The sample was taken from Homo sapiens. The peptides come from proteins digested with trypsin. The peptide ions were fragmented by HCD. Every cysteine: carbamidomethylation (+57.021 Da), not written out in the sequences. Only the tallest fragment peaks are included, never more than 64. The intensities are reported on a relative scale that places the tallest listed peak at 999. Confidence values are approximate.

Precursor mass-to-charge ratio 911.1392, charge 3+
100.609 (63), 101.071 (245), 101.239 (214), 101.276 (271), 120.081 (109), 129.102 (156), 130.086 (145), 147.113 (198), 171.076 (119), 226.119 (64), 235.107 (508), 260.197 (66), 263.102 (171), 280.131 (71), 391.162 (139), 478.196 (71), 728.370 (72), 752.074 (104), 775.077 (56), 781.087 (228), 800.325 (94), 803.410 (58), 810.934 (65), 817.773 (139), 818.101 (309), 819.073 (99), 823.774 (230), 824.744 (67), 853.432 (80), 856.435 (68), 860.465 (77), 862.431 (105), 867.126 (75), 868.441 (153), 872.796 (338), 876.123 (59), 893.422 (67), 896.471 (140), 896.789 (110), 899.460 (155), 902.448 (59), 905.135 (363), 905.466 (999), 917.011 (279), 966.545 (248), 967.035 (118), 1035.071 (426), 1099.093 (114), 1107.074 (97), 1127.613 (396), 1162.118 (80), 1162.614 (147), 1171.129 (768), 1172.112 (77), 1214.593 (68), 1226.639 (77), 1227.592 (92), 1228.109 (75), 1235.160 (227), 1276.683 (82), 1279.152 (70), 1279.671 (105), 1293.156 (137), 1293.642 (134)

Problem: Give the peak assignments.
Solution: 147.113: y_1+ +K, 260.197: y_2+ +L, 1276.683: y_10+, 810.934: y_13++ +RTS, 860.465: y_14++ +V, 917.011: y_15++ +I, 966.545: y_16++ +V, 1035.071: y_17++ +H, 1099.093: y_18++ +Q, 1127.613: y_19++ +G, 1171.129: y_20++ +S, 781.087: y_20+++, 1235.160: y_21++ +Q, 823.774: y_21+++, 872.796: y_22+++ +F, 263.102: b_2+ +DF, 391.162: b_3+ +Q, 478.196: b_4+ +S, 800.325: b_7+ +GQH, 728.370: b_13++, 902.448: b_16++ +PNH, 1293.156: b_22++, 129.102: y_1-H2O+, 130.086: y_1-NH3+, 1162.118: y_20-H2O++, 1226.639: y_21-NH3++, 1228.109: b_21-NH3++, 235.107: a_2+, 905.135: precursor-H2O+++, 905.466: precursor-NH3+++, 101.071: imm Q, 120.081: imm F, 1162.614: y_20-H2O++ isotope

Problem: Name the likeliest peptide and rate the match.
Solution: DFQSGQHVIVRTSPNHRYTFTLK
ID confidence: 99%
Close rivals: -